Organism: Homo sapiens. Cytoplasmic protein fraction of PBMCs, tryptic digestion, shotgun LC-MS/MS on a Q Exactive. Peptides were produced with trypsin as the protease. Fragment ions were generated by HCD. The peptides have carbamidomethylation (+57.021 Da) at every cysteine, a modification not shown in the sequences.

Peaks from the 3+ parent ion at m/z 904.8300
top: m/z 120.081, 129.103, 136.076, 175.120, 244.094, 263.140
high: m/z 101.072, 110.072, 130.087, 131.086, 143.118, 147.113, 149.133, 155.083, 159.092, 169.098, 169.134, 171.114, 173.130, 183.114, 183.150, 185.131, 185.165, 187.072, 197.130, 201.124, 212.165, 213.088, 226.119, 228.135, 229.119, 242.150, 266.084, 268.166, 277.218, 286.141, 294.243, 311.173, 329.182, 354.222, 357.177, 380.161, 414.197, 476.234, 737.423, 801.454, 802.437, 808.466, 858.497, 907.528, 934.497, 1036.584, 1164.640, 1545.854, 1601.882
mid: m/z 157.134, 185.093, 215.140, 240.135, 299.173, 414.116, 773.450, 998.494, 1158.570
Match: ADGLGAGDVAAVLGPLGLQEVASFVTKR with an M+1 precursor
Reliability: 0.90
Close rivals: -
PTMs: none
Theoretical neutral mass: 2710.4654 Da
Species: Homo sapiens
Order taken from the database: A1-D2, A6-L13, G14-L18, S23-K27
Matched peaks:
* 101.07 = immonium Q
* 120.08 = immonium F
* 175.12 = y1
* 187.07 = b2
* 228.14 = GLG internal
* 242.15 = LGA internal
* 244.09 = b3
* 268.17 = LGP internal
* 286.14 = DGL internal
* 299.17 = GLQ internal
* 329.18 = a4
* 357.18 = b4
* 414.20 = b5
* 737.42 = y6
* 801.45 = y15(2+)
* 808.47 = y7
* 907.53 = y8
* 1036.58 = y9
* 1164.64 = y10
* 1601.88 = y15